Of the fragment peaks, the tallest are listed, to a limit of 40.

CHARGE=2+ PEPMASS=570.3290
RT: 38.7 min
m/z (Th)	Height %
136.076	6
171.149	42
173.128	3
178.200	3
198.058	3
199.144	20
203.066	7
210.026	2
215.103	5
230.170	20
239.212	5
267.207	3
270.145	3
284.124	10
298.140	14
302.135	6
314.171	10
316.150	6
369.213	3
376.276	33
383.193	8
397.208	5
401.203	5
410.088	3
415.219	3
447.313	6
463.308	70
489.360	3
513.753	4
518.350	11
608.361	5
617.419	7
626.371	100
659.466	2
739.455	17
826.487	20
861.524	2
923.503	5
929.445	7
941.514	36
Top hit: VVDSLYSK[TMT6plex]
Match confidence: 99%
Not ruled out: none found
Modified residues: a TMT 6/10/11-plex tag on K8
Monoisotopic mass: 1138.6437 Da
Bond coverage: 6 of 7
Protein match: 26S proteasome non-ATPase regulatory subunit 11 (Psmd11, Q8BG32)
Precursor neutral mass: 1138.643 Da
Stretches of unproven order: none
Fragment matches: y1 = 376.276, y2 = 463.308, y3 = 626.371, y4 = 739.455, y5 = 826.487, y6 = 941.514, b2 = 199.144, b3 = 314.171, b4 = 401.203, y3-H2O = 608.361, y6-H2O = 923.503, b4-H2O = 383.193, a2 = 171.149, internal DS = 203.066, internal VD = 215.103, internal VDS-H2O = 284.124, internal DSL-H2O = 298.140, internal VDS = 302.135, internal DSL = 316.150, internal VDSL = 415.219, immonium Y = 136.076, tag ion = 230.170

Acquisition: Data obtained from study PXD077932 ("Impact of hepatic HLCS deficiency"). Species of origin: Mus musculus. Sample details: run type: fraction series; material: liver; genotype: Hlcs floxed; time: 24 h fasted; tmt mix: eGFP-injected control and iCre-injected Hlcs liver knockout; fraction: 13. Digested with trypsin. Instrument = Orbitrap Fusion Lumos; fragmentation = HCD.